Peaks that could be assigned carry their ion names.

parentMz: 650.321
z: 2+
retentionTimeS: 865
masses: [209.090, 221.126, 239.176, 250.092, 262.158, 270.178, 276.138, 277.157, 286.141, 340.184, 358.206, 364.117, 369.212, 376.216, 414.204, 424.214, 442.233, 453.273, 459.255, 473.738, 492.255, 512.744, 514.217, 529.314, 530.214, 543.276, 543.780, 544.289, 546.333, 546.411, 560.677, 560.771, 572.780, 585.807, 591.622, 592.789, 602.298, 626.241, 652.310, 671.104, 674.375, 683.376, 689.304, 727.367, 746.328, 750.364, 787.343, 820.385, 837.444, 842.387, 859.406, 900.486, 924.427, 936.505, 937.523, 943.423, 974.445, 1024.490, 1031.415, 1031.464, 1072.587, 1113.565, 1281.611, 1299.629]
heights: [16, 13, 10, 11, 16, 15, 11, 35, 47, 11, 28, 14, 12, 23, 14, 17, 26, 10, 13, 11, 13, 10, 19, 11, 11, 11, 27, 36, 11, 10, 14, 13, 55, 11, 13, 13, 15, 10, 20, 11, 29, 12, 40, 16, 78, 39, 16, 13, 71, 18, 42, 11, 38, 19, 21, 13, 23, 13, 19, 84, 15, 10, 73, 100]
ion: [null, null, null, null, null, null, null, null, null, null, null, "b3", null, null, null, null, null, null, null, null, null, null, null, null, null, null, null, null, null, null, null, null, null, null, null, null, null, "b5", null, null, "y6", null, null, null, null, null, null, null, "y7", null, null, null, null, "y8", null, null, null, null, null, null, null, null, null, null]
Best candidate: M(+15.99)TDVYEGSLIR (good, 85%); something unlisted (speculative, 15%)
Formula: C55H90N14O20S; Taxon: Saccharomyces cerevisiae; Measured neutral mass: 1298.627 Da

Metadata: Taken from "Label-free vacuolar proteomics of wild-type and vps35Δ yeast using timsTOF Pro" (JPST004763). In terms of species, the sample is from Saccharomyces cerevisiae. The sample: strain: BY4741; material: isolated vacuoles; genotype: wild type; time: stationary phase. For digestion, trypsin was used. Note that the instrument was timsTOF Pro.